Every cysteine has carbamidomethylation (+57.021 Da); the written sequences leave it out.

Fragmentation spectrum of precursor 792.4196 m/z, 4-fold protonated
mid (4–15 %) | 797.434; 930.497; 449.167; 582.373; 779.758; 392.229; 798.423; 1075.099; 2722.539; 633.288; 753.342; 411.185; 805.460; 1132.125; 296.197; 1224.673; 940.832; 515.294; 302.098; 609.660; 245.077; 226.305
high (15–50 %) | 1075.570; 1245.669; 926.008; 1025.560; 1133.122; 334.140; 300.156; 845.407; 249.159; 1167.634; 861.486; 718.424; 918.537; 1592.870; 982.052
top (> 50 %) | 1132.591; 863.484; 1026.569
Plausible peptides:
  SIFGEDALANVSIEKPIHLGPDAPVNGHIR | probable
Modifications: none; Molecular formula: C141H224N40O43; Theoretical neutral mass: 3165.6571 Da; Matched intensity: 53%; Bonds covered: 10 of 29; From protein: Coatomer subunit beta (copb1, A0A8C4H7M8); Protein positions: 899-928
Assigned peaks:
- 1132.591: y11
- 863.484: y8
- 1075.570: y10
- 1245.669: y12
- 1025.560: y19++
- 334.140: int. FGE
- 300.156: int. DAL
- 1167.634: y22++
- 1592.870: y15
- 982.052: y18++
- 449.167: int. FGED
- 1075.099: y20++
- 1132.125: y21++
- 302.098: int. GED
- 245.077: int. ED

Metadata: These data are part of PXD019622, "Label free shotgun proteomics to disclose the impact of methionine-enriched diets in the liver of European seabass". The sample was sourced from Dicentrarchus labrax. The sample: material: liver; time: 85 days of feeding. The protease here was trypsin. The spectra were recorded on Q Exactive.